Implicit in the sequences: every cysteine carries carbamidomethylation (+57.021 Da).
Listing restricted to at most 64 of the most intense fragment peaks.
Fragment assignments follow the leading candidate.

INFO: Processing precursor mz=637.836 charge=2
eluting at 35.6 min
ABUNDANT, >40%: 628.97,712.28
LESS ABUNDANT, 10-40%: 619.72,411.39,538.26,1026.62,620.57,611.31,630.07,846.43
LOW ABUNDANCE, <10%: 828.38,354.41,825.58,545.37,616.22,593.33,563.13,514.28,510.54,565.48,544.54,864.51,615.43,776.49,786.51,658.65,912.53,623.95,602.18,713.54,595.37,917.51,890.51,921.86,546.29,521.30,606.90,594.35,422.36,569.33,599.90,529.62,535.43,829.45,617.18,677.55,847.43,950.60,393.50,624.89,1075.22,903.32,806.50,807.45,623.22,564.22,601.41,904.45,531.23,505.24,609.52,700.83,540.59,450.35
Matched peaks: {"y3 +SNK[Label:13C(6)]": 354.41, "y4 +G": 411.39, "y5 +V": 510.54, "y6 +T": 611.31, "y7 +T": 712.28, "y8 +L": 825.58, "y9 +S": 912.53, "y10 +N": 1026.62, "b4": 450.35, "b8": 864.51, "y6-18": 593.33, "b5-18": 545.37, "b8-18": 846.43, "a4": 422.36, "a5": 535.43, "p-18^2": 628.97}
ID: FTNSLTTVGSNK[Label:13C(6)]
Est. probability: 0.99
Mods: a heavy SILAC label on K12 | Chemical formula: C48[13C]6H89N15O20 | Matched intensity: 50% | Bond coverage: 8 of 11 | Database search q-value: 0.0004 | Taxon: Mus musculus

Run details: Species: Mus musculus. Sample details: strain: TtT/GF; material: cultured cells; silac mix: vehicle (light) and TGFβ (heavy); fraction: fraction 20. Protease for the digest: trypsin. Acquisition was done on LTQ Orbitrap. The fragment scans are low resolution (about ±0.5 m/z).